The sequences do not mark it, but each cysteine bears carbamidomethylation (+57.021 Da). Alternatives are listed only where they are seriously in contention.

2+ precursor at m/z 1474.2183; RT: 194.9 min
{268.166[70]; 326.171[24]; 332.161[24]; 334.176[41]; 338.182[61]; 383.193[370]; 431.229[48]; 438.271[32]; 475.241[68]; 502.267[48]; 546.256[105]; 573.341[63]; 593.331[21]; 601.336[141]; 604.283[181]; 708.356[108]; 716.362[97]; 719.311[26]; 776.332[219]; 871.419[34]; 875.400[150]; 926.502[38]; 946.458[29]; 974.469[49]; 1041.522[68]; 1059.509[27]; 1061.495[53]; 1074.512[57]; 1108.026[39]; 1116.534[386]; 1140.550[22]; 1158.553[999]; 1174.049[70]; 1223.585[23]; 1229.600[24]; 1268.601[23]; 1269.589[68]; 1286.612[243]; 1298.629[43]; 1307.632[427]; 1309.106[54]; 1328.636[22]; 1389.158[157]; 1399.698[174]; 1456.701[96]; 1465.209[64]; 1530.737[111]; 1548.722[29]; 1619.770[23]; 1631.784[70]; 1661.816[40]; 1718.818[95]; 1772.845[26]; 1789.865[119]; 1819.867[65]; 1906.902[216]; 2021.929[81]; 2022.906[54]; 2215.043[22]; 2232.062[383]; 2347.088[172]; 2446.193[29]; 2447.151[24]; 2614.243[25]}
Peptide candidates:
#1 GIYPAVDPLDSTSTMLQPSVVGDEHYR - high, 99%
Modifications: none | Molecular formula: C129H199N33O44S | Precursor error: +5.1 ppm | Intensity explained: 90% | Backbone bonds with an ion: 23 of 26 | Stretches of unproven order: G1-I2, P8-L9, Y26-R27
Fragment ions:
  268.166 int PAV
  326.171 int DPL
  332.161 int YPA
  334.176 b3
  338.182 y2
  383.193 int PAVD
  431.229 b4
  475.241 y3
  502.267 b5
  573.341 a6
  593.331 int PAVDPL
  601.336 b6
  604.283 y4
  716.362 b7
  719.311 y5
  776.332 y6
  875.400 y7
  926.502 b9
  974.469 y8
  1041.522 b10
  1061.495 y9
  1108.026 y20-NH3^2+
  1116.534 y20^2+
  1140.550 y10-H2O
  1158.553 y10
  1174.049 y21^2+
  1223.585 y22^2+
  1229.600 b12
  1268.601 y11-H2O
  1269.589 y11-NH3
  1286.612 y11
  1298.629 b13-H2O
  1307.632 y24^2+
  1389.158 y25^2+
  1399.698 y12
  1465.209 precursor-H2O^2+
  1530.737 y13
  1548.722 b15
  1631.784 y14
  1661.816 b16
  1718.818 y15
  1772.845 b17-NH3
  1789.865 b17
  1819.867 y16
  1906.902 y17
  2021.929 y18
  2215.043 y20-NH3
  2232.062 y20
  2347.088 y21
  2614.243 y24

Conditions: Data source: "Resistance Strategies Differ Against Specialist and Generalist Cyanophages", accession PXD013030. Recorded for this sample: organism: Synechococcus; treatment: cyanophage infection. Proteins were proteolysed with trypsin. These are HCD spectra acquired on Q Exactive.